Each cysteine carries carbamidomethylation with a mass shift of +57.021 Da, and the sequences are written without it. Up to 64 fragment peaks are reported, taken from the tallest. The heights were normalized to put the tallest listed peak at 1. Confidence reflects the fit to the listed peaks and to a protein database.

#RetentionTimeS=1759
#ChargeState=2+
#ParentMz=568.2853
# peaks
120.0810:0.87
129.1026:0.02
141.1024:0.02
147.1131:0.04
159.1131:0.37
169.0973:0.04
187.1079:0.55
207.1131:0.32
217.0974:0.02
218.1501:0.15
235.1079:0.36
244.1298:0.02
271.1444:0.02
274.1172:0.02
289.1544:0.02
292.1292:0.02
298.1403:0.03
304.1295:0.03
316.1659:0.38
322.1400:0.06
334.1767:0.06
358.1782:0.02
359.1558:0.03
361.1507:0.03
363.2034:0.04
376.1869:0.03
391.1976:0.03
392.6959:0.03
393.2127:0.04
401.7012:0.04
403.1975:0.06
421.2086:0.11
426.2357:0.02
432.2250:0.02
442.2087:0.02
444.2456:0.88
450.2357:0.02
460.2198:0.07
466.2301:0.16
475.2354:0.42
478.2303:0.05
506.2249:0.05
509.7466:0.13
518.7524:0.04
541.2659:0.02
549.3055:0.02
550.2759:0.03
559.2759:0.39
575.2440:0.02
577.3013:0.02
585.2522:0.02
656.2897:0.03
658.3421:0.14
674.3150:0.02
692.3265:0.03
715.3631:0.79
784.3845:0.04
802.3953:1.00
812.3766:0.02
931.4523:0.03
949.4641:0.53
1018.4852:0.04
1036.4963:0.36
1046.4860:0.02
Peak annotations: 120.08 Imm-F, 129.10 y1-H2O+, 147.11 y1+, 159.11 a2+, 169.10 b2-H2O+, 187.11 b2+, 207.11 int SF-CO, 217.10 int SF-H2O, 218.15 y2+, 235.11 int SF, 244.13 int SGV, 274.12 int FSG-H2O, 292.13 int FSG, 298.14 int PEA, 304.13 int SFS-H2O, 316.17 b3-H2O+, 322.14 int SFS, 334.18 b3+, 359.16 int SGVD, 391.20 int FSGV, 392.70 y8-H2O++, 393.21 a4+, 401.70 y8++, 403.20 b4-H2O+, 421.21 b4+, 426.24 y4-H2O+, 444.25 y4+, 450.24 a5+, 460.22 b5-H2O+, 466.23 y9-H2O++, 475.24 y9++, 478.23 b5+, 509.75 y10-H2O++, 518.75 y10++, 541.27 y5-H2O+, 549.31 a6+, 559.28 y5+, 577.30 b6+, 658.34 y6+, 674.32 b7-H2O+, 692.33 b7+, 715.36 y7+, 784.38 y8-H2O+, 802.40 y8+, 931.45 y9-H2O+, 949.46 y9+, 1018.49 y10-H2O+, 1036.50 y10+
Candidate sequences:
- VSFSGVDPEAK (secure, 99%)
Modified residues: none | Calculated monoisotopic mass: 1134.5557 Da | Explained intensity: 96% | Cleavages seen: 9 of 10 | Residues the ladder does not order: P8-E9

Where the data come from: Experimental condition: run type: standard. Fragment ions were generated by HCD. The sample consists of synthetic peptides.